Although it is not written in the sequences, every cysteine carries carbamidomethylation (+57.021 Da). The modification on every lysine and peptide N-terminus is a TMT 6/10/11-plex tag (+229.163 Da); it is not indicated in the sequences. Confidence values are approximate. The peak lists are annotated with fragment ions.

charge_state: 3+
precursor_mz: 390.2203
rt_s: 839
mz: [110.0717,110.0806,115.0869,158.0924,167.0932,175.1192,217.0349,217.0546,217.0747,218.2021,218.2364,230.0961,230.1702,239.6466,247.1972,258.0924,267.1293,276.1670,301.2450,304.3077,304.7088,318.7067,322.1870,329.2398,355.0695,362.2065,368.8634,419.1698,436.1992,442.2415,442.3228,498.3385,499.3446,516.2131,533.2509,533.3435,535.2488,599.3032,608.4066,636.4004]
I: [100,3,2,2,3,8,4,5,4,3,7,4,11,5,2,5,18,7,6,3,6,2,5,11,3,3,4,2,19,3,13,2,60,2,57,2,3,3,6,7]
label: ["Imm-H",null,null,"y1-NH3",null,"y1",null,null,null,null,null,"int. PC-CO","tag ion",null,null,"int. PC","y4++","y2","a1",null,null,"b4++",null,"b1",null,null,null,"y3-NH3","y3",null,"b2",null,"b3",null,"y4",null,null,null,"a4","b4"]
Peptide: VLGHPCTR
Chance of being right: 99%
Mods: only the fixed ones
Formula: C47[13C]4H86N15[15N]O13S
Precursor mass error: +0.4 ppm
Backbone bonds with an ion: 7 of 7
Precursor neutral mass: 1167.639 Da

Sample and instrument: The analysed material came from Rattus norvegicus. Conditions of this sample: material: adenohypophysis; multiplexed conditions: negative control and GnRH (gonadorelin) treated. The peptides result from digestion with trypsin. The mass spectrometer used was Q Exactive HF, with HCD as the fragmentation method.